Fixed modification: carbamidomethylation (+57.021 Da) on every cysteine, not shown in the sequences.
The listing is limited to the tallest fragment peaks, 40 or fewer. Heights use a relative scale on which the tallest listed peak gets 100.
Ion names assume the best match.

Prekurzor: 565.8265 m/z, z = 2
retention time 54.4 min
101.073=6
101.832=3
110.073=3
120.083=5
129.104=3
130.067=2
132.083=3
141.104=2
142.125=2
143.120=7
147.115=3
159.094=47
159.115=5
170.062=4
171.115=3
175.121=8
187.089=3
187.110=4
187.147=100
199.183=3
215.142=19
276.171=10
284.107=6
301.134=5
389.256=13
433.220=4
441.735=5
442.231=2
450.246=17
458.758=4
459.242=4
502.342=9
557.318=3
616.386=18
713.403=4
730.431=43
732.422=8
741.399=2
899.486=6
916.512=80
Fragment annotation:
- 175.121: y1 +R
- 276.171: y2 +T
- 389.256: y3 +L
- 502.342: y4 +L
- 616.386: y5 +N
- 730.431: y6 +N
- 916.512: y7 +W
- 458.758: y7^2
- 215.142: b2 +TL
- 713.403: y6-17
- 899.486: y7-17
- 450.246: y7-17^2
- 187.147: a2
- 557.318: p-17^2
- 301.134: int. WN
- 159.094: imm(W)
Likeliest peptide: TLWNNLLTR
Probability: 0.99
Molecular formula: C51H83N15O14
Calculated mass: 1129.6244 Da
Share of listed intensity explained: 81%
Bonds covered: 7 of 8
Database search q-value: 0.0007
Source protein: Ribosomal RNA small subunit methyltransferase A (rsmA, A0AAW8R9E9)

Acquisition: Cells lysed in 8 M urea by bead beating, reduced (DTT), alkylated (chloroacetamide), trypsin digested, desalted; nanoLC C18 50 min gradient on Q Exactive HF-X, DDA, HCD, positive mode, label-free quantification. Protease: trypsin. The instrument in this experiment was Q Exactive HF-X; ions were fragmented by HCD.